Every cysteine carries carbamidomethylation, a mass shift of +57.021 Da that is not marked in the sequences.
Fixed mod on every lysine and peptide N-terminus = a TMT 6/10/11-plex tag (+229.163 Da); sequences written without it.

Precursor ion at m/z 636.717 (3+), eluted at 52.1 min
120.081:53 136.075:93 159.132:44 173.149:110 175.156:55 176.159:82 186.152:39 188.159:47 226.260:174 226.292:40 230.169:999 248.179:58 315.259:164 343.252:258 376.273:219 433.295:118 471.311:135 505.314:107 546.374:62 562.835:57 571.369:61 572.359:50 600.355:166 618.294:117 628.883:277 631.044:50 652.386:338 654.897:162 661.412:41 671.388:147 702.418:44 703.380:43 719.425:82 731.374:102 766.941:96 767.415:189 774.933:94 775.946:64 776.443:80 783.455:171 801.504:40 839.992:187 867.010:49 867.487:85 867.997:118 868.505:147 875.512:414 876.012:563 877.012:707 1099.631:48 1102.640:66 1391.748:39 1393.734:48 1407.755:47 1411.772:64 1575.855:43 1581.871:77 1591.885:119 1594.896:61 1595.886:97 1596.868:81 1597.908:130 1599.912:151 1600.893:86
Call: LQEALKDFEK - 0.99
Modifications: only the fixed ones; Formula: C79[13C]12H149N16[15N]3O24; Calculated monoisotopic mass: 1907.1336 Da; Intensity explained: 45%; Backbone bonds with an ion: 9 of 9; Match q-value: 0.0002
Peak annotations:
y1	376.27
y2	505.31
y3	652.39
y4	767.42
y5^2	562.84
y7^2	654.90
y8^2	719.43
y9^2	783.46
b1	343.25
b2	471.31
b3	600.36
b4	671.39
b6^2	571.37
b7^2	628.88
b8^2	702.42
b9^2	766.94
y9-17^2	774.93
a1	315.26
a3	572.36
parent-17^3	631.04
imm(F)	120.08
whole tag	230.17

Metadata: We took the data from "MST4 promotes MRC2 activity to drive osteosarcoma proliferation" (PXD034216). Species of origin: Homo sapiens. Recorded for this sample: strain: SaOS-2; material: osteosarcoma cells; tmt mix: MST4 overexpression and empty vector control, three replicates each. Protein digestion was performed with trypsin. MS/MS on Orbitrap Fusion, fragmentation by HCD.